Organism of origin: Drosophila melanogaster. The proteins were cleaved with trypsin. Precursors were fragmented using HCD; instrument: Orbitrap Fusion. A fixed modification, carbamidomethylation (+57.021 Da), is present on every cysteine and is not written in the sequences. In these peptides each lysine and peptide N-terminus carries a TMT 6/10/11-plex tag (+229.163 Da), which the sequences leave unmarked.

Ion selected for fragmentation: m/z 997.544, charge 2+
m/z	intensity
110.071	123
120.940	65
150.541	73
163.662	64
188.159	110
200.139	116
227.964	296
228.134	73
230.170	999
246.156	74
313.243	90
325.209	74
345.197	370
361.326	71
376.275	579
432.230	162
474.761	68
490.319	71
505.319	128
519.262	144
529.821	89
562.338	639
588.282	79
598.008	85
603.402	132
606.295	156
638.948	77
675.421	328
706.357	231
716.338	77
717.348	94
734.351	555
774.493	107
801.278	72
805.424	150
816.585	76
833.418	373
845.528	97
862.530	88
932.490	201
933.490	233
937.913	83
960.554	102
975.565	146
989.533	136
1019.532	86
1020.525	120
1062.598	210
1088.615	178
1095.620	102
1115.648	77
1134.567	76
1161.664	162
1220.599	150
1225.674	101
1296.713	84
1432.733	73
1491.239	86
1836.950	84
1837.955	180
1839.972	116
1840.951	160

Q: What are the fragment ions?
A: whole tag at 230.170, y3 at 562.338, y1 at 376.275, b5 at 734.351, b6 at 833.418, b1 at 345.197, y4 at 675.421, b7 iso1 at 933.490, a5 at 706.357, y8 at 1062.598, b7 at 932.490, b2 at 432.230, y9 at 1161.664, b4 at 606.295, a6 at 805.424, b10 at 1220.599, y7 at 975.565, b3 at 519.262, y2 at 505.319, internal-QV-CO at 200.139, y5 at 774.493, b8 at 1019.532, b4-H2O at 588.282, b5-H2O at 716.338, b12 at 1432.733, internal-QV at 228.134

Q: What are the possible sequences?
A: DSSSQVVSNSVLGEK (0.99)

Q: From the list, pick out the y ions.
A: y1, y2, y3, y4, y5, y7, y8 and y9.

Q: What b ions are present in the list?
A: b1, b2, b3, b4, b5, b6, b7, b8, b10 and b12.

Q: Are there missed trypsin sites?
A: Zero.

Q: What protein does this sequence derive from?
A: Septin-1 (Septin1, P42207), residues 318 to 332.